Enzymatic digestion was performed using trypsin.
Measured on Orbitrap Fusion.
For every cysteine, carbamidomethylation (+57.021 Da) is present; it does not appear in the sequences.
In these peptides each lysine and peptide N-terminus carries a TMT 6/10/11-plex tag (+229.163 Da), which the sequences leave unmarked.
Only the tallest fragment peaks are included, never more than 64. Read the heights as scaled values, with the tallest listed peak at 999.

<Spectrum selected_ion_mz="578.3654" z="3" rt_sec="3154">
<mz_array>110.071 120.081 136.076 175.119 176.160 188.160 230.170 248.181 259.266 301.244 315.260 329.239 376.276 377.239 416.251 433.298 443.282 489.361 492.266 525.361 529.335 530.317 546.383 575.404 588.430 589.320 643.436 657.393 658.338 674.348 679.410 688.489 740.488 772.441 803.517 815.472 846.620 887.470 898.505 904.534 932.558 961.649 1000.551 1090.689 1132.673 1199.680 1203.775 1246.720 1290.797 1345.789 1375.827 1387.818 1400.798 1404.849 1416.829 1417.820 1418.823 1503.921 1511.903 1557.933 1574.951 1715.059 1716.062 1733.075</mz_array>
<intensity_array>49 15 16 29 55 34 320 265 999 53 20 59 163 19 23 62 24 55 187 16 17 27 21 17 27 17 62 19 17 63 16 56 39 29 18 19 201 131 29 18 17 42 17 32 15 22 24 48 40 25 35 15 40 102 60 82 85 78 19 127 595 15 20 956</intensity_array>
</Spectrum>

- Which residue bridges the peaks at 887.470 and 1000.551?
  Observed 113.081, residue mass 113.084, matched to leucine or isoleucine (L/I).

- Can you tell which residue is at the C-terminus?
  That is lysine (K).

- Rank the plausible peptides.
  VNSIEDLKK - 99%

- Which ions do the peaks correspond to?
  m/z 376.276: y1
m/z 846.620: y3
m/z 961.649: y4
m/z 1090.689: y5
m/z 1203.775: y6
m/z 1290.797: y7
m/z 1404.849: y8
m/z 329.239: b1
m/z 443.282: b2
m/z 530.317: b3
m/z 772.441: b5
m/z 887.470: b6
m/z 1000.551: b7
m/z 679.410: b8²⁺
m/z 1387.818: y8-NH3
m/z 301.244: a1
m/z 1733.075: parent
m/z 230.170: intact tag

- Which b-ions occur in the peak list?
  b1, b2, b3, b5, b6, b7 and b8.

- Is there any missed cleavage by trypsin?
  1 left uncut: after K8.

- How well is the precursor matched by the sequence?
  Referenced to the computed m/z of 578.3640, the error is +2.3 ppm.